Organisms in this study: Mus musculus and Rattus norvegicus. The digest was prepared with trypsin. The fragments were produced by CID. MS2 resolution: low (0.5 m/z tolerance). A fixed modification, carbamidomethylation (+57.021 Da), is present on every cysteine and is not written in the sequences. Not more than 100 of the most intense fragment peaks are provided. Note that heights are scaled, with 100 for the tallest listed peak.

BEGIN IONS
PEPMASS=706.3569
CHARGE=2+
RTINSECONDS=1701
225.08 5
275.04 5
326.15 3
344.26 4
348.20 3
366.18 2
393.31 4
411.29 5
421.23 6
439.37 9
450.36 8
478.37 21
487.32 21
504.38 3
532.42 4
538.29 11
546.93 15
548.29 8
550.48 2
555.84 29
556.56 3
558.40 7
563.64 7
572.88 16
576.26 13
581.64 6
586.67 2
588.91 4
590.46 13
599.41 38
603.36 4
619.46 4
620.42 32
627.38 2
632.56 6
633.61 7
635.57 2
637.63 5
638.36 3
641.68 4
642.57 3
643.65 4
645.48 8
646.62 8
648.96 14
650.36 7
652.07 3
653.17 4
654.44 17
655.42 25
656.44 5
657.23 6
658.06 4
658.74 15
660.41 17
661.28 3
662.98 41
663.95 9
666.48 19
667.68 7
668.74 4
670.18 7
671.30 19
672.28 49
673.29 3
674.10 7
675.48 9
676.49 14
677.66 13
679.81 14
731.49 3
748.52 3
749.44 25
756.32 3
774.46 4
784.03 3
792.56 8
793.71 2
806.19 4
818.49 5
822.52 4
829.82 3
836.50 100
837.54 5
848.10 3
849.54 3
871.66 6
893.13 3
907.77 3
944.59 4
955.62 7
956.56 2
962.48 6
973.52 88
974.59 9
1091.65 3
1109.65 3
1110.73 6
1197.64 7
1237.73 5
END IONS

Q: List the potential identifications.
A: TLSHHSEGLFQR [very high]

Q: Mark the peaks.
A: 450.36: y3+, 620.42: y5+, 749.44: y6+, 836.50: y7+, 973.52: y8+, 487.32: y8++, 1197.64: y10+, 599.41: y10++, 439.37: b4+, 576.26: b5+, 849.54: b8+, 962.48: b9+, 1109.65: b10+, 1237.73: b11+, 603.36: y5-NH3+, 731.49: y6-H2O+, 818.49: y7-H2O+, 478.37: y8-H2O++, 590.46: y10-H2O++, 421.23: b4-H2O+, 558.40: b5-H2O+, 774.46: b7-H2O+, 944.59: b9-H2O+, 1091.65: b10-H2O+, 411.29: a4+, 548.29: a5+, 837.54: y7+ isotope, 974.59: y8+ isotope

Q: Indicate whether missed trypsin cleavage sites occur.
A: The peptide contains none.

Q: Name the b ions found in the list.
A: b4, b5, b8, b9, b10 and b11.

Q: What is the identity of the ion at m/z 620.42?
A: m/z 620.42 is due to y5+, that is, the last 5 residues (GLFQR), charge 1+.